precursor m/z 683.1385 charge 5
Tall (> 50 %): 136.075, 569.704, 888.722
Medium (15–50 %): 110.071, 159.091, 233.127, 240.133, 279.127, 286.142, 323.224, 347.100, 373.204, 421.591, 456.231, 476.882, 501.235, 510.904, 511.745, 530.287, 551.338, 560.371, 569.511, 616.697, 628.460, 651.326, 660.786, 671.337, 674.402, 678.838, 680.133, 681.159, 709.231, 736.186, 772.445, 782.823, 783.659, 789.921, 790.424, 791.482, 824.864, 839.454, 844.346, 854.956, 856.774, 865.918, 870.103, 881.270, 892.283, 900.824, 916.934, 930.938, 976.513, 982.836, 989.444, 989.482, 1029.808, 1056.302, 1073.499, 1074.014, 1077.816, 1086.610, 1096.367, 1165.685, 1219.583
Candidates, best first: no peptide assigned

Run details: The specimen is from Homo sapiens. Experimental condition: run type: fraction series; material: spinal cord tissue; extract: high-pH reversed-phase peptide fraction; fraction: 55. Proteolysis was carried out with trypsin. Mass spectrometer Orbitrap Astral, fragmentation HCD.